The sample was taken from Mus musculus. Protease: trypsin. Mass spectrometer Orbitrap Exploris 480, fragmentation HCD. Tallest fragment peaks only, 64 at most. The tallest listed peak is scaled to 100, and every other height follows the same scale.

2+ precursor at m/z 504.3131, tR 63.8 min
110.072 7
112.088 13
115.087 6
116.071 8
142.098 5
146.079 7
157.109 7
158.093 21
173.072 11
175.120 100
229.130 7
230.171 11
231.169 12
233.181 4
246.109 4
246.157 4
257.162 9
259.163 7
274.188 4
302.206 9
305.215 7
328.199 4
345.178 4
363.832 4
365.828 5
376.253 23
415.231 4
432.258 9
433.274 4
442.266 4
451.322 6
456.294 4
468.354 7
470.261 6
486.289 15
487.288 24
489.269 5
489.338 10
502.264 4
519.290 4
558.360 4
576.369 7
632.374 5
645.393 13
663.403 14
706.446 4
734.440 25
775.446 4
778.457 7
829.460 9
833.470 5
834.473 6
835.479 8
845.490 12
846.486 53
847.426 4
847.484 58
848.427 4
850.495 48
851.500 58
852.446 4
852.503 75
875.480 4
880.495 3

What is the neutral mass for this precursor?
Applying (m/z − 1.00728) × 2 yields 1006.612 Da.

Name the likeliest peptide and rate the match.
[TMTpro]-AISSAVR, confident

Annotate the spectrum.
imm(R-17): 112.088
y1-18: 157.109
y1-17: 158.093
y1: 175.120
internal SSA: 246.109
y2-17: 257.162
y2: 274.188
whole tag: 305.215
y3-17: 328.199
internal SSAV: 345.178
b1: 376.253
y4-17: 415.231
y4: 432.258
b2: 489.338
y5-17: 502.264
y5: 519.290
b3-18: 558.360
b3: 576.369
y6: 632.374
b4-18: 645.393
b4: 663.403
a5: 706.446
b5: 734.440